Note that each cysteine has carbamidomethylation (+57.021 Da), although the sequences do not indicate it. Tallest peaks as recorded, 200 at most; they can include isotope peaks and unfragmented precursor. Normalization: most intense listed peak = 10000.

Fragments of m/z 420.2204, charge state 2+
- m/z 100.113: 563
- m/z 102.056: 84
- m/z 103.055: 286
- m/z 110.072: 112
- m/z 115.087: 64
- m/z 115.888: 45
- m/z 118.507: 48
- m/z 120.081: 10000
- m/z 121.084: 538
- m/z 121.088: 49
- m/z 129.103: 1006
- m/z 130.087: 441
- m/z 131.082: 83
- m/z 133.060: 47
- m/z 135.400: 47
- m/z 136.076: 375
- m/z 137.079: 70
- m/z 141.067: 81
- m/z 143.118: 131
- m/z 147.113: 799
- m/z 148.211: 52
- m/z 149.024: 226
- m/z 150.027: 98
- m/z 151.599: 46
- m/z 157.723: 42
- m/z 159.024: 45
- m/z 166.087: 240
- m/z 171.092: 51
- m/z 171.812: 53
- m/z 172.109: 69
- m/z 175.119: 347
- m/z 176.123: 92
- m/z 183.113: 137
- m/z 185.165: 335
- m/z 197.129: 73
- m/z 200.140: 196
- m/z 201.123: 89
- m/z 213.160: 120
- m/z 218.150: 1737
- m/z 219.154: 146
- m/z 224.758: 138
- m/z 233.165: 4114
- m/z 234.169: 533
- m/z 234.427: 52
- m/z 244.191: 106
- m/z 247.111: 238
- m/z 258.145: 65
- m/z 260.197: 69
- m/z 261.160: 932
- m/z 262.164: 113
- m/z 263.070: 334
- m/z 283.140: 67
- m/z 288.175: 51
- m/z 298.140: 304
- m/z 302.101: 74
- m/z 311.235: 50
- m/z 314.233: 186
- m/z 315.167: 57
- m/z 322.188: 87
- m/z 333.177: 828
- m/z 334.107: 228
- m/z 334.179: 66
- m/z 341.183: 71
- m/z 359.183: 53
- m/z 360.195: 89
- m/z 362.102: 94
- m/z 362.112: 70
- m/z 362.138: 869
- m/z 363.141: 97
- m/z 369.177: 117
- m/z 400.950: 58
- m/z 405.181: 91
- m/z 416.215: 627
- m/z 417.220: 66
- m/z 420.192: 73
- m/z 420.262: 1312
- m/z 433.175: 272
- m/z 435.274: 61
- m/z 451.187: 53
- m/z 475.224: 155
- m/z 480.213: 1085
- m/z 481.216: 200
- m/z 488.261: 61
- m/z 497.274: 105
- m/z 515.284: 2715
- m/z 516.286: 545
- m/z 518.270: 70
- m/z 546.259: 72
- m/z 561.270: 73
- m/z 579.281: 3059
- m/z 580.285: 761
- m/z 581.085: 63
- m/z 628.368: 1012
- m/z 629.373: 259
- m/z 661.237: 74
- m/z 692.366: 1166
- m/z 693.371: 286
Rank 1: FLVM[Oxidation]DAK
Estimated probability: 99%
Modifications: oxidation on M4
Molecular formula: C38H62N8O11S
Monoisotopic mass: 838.4259 Da
Error: +0.4 ppm
Share of listed intensity explained: 83%
Cleavages seen: 6 of 6
Measured neutral mass: 838.426 Da
Assigned peaks: imm. F (120.081), imm. F iso1 (121.084), y(1)-H2O+ (129.103), y(1)-NH3+ (130.087), y(1)+ (147.113), internal LV-CO (185.165), y(2)-H2O+ (200.140), y(2)-NH3+ (201.123), internal LV (213.160), y(2)+ (218.150), y(2)+ iso1 (219.154), a(2)+ (233.165), a(2)+ iso1 (234.169), internal VM[Oxidation] (247.111), b(2)+ (261.160), b(2)+ iso1 (262.164), internal M[Oxidation]D (263.070), y(3)-H2O+ (315.167), y(3)+ (333.177), internal M[Oxidation]DA (334.107), y(3)+ iso1 (334.179), internal LVM[Oxidation] (360.195), internal VM[Oxidation]D (362.138), internal VM[Oxidation]D iso1 (363.141), y(4)-CH4SO+ (416.215), y(4)-CH4SO+ iso1 (417.220), internal VM[Oxidation]DA (433.175), internal LVM[Oxidation]D (475.224), y(4)+ (480.213), y(4)+ iso1 (481.216), y(5)-CH4SO+ (515.284), y(5)-CH4SO+ iso1 (516.286), y(5)-H2O+ (561.270), y(5)+ (579.281), y(5)+ iso1 (580.285), y(6)-CH4SO+ (628.368), y(6)-CH4SO+ iso1 (629.373), y(6)+ (692.366), y(6)+ iso1 (693.371)

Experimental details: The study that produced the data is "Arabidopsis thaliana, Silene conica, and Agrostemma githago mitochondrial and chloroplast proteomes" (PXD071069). Experimental condition: organism: Arabidopsis thaliana; strain: Col-0; material: purified chloroplasts from rosette leaves; time: about 9 weeks after sowing; medium: potting mix, short day (10 h light); extract: PreOmics iST lysis, S-trap tryptic digest. Peptides were generated by digestion with trypsin. Instrument: Q Exactive HF; fragmentation: HCD.